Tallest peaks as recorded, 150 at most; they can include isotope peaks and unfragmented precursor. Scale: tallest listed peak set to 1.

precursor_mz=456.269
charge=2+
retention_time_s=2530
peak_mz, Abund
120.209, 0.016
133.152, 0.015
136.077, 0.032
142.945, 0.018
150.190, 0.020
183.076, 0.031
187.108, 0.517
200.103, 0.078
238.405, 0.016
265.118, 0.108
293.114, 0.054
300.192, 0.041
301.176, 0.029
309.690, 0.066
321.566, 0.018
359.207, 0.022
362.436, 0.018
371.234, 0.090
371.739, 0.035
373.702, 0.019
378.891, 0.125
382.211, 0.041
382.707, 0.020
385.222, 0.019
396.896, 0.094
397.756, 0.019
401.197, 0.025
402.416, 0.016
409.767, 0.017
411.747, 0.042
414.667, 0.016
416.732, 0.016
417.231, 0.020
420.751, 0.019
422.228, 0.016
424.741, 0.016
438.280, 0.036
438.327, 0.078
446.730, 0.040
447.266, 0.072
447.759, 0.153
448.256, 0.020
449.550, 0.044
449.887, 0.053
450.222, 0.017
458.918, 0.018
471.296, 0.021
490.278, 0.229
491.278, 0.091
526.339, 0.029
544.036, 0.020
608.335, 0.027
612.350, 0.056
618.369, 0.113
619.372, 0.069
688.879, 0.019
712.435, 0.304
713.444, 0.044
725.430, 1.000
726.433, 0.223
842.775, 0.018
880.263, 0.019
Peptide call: AQGKVGAIPA
ID confidence: 0.99
Mods: none
Calculated mass: 910.5236 Da
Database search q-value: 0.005
Protein: Talin-1 (TLN1, Q9Y490)
Protein positions: 2372-2381
Measured neutral mass: 910.523 Da
Residues the ladder does not order: G3-K4, V5-G6
Fragment annotation: b2-17 (183.076); y2 (187.108); b2 (200.103); y3 (300.192); y4 (371.234); b4 (385.222); b9^2 (411.747); y9^2 (420.751); parent-18^2 (447.266); parent-17^2 (447.759); b7 (612.350); y8 (712.435); y8 M+1 (713.444); b8 (725.430); b8 M+1 (726.433)

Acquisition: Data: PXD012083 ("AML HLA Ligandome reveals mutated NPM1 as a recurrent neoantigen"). Sample origin: Homo sapiens. The peptides went into the measurement without being digested by a protease. Ion dissociation was performed by CID.